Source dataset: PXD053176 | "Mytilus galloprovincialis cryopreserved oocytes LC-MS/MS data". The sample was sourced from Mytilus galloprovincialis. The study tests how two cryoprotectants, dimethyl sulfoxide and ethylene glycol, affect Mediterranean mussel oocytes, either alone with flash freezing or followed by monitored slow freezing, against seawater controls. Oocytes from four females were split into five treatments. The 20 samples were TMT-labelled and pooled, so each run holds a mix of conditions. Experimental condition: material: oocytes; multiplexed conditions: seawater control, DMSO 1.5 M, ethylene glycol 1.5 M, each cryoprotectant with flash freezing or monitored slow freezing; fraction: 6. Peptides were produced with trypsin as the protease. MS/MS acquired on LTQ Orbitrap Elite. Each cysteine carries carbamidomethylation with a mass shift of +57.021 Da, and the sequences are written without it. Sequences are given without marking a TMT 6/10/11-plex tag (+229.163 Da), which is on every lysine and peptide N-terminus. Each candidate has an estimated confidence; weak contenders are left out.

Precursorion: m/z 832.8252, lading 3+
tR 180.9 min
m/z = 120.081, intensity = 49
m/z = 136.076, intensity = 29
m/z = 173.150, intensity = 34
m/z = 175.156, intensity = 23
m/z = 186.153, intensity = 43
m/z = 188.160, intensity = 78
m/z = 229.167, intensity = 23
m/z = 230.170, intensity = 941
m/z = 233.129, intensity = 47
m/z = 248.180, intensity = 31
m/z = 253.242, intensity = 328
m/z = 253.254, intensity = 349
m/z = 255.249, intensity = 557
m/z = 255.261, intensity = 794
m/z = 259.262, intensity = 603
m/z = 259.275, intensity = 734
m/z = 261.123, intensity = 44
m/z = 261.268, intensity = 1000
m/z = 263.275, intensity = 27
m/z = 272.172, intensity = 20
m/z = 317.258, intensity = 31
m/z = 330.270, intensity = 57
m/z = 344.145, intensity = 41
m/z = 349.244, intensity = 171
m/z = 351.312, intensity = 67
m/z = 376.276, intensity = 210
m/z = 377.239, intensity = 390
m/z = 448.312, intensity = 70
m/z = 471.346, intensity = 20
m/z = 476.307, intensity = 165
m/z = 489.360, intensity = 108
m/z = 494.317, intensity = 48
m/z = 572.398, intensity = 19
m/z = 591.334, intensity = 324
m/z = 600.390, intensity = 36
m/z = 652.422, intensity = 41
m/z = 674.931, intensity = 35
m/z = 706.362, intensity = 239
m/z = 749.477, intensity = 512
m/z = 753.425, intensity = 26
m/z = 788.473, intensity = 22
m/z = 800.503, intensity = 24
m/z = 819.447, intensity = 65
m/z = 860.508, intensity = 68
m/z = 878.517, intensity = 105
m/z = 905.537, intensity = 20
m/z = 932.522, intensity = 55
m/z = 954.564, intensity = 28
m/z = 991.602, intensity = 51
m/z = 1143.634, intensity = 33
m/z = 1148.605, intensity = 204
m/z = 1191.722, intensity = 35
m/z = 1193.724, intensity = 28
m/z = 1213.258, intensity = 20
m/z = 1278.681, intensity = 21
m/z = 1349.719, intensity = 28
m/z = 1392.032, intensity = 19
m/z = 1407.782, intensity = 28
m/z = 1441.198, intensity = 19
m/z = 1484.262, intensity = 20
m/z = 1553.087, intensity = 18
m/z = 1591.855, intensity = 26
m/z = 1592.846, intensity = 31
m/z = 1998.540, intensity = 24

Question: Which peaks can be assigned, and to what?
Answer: 376.28 (y1 +K) | 489.36 (y2 +L) | 652.42 (y3 +Y) | 749.48 (y4 +P) | 878.52 (y5 +E) | 991.60 (y6 +L) | 674.93 (y7²⁺ +K) | 377.24 (b1 +F) | 476.31 (b2 +V) | 591.33 (b3 +N(deam)) | 706.36 (b4 +D) | 819.45 (b5 +L) | 932.52 (b6 +L) | 1148.61 (b8 +TD) | 471.35 (y2-H2O) | 860.51 (y5-H2O) | 349.24 (a1) | 448.31 (a2) | 344.15 (N(deam)DL internal) | 600.39 (KLE internal) | 120.08 (imm. F) | 136.08 (imm. Y) | 230.17 (cleaved tag)

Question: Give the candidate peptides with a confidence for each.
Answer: FVN(deam)DLLTDKLEPYLK - 99%

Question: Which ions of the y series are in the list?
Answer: y1, y2, y3, y4, y5, y6 and y7.

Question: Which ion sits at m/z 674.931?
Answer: m/z 674.931 = y7²⁺; the last 7 residues (KLEPYLK), charge 2+.

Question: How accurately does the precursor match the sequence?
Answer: The theoretical value, m/z 832.8238, yields a relative error of +1.7 ppm.